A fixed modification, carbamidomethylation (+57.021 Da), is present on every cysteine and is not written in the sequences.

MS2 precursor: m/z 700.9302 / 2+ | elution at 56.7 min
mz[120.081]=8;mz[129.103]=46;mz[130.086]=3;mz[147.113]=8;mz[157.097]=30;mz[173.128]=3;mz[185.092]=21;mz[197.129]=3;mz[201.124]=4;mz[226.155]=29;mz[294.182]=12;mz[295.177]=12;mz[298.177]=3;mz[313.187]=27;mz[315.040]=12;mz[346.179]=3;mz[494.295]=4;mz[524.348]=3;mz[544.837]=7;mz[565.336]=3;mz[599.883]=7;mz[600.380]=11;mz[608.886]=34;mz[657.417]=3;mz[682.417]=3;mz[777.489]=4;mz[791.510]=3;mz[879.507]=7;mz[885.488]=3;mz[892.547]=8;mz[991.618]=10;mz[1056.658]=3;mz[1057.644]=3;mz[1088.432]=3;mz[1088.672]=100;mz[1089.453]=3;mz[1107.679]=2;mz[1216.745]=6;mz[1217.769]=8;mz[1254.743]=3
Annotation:
- y1, 147.11
- y2, 294.18
- y4, 494.30
- y5, 565.34
- y7, 791.51
- y8, 892.55
- y9, 991.62
- y10, 1088.67
- y10++, 544.84
- y11++, 608.89
- y12++, 657.42
- b2, 185.09
- b3, 313.19
- b11, 1107.68
- b12, 1254.74
- y1-H2O, 129.10
- y1-NH3, 130.09
- y11-H2O++, 599.88
- y11-NH3++, 600.38
- b3-H2O, 295.18
- a2, 157.10
- int. VT-CO, 173.13
- int. PV, 197.13
- int. VT, 201.12
- int. PK, 226.16
- int. PVT, 298.18
- int. PVTLL, 524.35
- F immonium, 120.08
Best match: SPKPVTLLASLFK - 99%
PTMs: none; Formula: C67H113N15O17; Explained intensity: 87%; Bonds covered: 10 of 12; Source protein: CCA tRNA nucleotidyltransferase 1, mitochondrial (TRNT1, Q96Q11); Taxon: Homo sapiens; Precursor neutral mass: 1399.846 Da

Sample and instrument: The sample was obtained from Homo sapiens. Which fragmentation method? HCD.